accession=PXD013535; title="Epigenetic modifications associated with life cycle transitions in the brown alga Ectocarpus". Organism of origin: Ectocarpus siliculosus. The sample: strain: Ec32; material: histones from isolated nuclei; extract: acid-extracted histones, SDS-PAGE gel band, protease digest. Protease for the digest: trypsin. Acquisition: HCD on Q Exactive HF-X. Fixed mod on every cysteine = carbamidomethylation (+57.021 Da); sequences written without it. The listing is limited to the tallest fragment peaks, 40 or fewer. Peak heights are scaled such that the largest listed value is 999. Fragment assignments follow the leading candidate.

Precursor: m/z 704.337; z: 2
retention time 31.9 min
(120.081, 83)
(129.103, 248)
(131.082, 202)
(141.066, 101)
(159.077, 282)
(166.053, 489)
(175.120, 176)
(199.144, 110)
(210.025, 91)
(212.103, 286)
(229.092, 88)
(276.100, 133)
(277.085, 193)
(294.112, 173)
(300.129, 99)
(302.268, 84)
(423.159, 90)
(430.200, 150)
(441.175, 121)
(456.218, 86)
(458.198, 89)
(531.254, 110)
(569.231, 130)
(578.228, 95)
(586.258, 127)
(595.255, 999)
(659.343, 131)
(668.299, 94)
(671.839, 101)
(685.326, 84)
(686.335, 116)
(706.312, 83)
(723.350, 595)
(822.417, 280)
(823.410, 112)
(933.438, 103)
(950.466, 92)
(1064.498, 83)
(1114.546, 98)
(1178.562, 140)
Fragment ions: y5+ = 595.255; y6+ = 723.350; y1+ = 166.053; b3-H2O+ = 212.103; b2+ = 159.077; y7+ = 822.417; a2+ = 131.082; y2-NH3+ = 277.085; y2+ = 294.112; y11+ = 1178.562; y2-H2O+ = 276.100; b7-NH3+ = 569.231; b7+ = 586.258; y5-CH4SO+ = 531.254; b2-H2O+ = 141.066; internal GNQ = 300.129; y5-NH3+ = 578.228; b8-NH3+ = 668.299; b6+ = 458.198; internal GGN = 229.092; b8+ = 685.326; immonium F = 120.081
Leading candidate: ASAGGNQVKPGFQM(ox)
Conf.: 0.99
Alternatives: -
Modifications: oxidation on M14 | Chemical formula: C59H94N18O20S | Theoretical neutral mass: 1406.6612 Da | Protein: Manganese stabilising protein (PsbO, D8LG03) | Measured neutral mass: 1406.659 Da